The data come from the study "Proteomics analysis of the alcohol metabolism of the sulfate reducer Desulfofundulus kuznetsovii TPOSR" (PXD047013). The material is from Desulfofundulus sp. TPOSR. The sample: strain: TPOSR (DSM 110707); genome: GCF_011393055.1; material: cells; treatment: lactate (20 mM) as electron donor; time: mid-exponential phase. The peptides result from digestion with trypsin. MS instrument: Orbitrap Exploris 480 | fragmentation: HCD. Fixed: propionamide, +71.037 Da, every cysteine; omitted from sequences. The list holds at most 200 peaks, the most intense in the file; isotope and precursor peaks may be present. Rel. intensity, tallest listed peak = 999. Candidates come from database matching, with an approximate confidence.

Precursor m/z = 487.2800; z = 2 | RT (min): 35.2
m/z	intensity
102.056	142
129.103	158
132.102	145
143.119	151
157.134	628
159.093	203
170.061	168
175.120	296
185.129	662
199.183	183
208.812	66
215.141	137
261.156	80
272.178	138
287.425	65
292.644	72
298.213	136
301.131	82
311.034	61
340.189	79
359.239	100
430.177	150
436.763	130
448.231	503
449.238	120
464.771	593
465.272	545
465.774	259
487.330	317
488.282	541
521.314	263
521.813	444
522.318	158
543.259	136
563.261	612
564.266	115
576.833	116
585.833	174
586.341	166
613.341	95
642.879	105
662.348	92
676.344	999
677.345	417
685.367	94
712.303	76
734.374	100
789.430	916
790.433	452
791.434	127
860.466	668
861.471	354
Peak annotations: 175.120 y1 +R | 448.231 y3 +WS | 563.261 y4 +D | 676.344 y5 +L | 789.430 y6 +I | 860.466 y7 +A | 185.129 b2 +IA | 298.213 b3 +I | 157.134 a2 | 159.093 immonium W | 449.238 y3 isotope | 564.266 y4 isotope | 677.345 y5 isotope | 790.433 y6 isotope | 791.434 y6 2nd isotope | 861.471 y7 isotope
Peptide call: IAILDWSR
Estimated confidence: confident, 99%
Close rivals: none found
Modified residues: none
Calculated monoisotopic mass: 972.5393 Da
Error: +6.3 ppm
Explained intensity: 53%
Bonds covered: 6 of 7
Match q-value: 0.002
Precursor neutral mass: 972.545 Da
Cleavage: one end was not made by the enzyme
Residues the ladder does not order: W6-S7